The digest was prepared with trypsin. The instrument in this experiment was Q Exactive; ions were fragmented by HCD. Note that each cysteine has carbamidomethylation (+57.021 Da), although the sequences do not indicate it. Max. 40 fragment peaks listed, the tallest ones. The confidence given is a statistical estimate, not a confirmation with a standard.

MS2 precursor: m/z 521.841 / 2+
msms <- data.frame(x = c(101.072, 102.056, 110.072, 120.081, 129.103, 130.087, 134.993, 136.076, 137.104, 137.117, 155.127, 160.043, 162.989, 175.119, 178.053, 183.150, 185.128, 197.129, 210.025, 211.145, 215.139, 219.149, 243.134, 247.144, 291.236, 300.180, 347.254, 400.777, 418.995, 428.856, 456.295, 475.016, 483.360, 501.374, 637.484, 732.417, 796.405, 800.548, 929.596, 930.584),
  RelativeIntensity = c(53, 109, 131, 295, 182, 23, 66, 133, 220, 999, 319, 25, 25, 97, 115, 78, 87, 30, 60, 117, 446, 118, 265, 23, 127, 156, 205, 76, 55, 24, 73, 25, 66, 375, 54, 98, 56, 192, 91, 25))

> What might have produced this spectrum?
{"LEYK(+8)PIK(+8)K(+8)": 0.99}

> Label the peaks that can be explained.
Imm-E at 102.056, Imm-Y at 136.076, y1-H2O at 137.117, y1 at 155.127, a2 at 215.139, b2 at 243.134, y2 at 291.236, int(K(+8)PI) at 347.254, y6 2+ at 400.777, y7-H2O 2+ at 456.295, y4-H2O at 483.360, y4 at 501.374, y5 at 637.484, y6 at 800.548, y7 at 929.596

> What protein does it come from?
Pyruvate carboxylase, mitochondrial (PC, P11498, Homo sapiens), residues 32 to 39.

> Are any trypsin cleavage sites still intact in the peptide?
None were missed.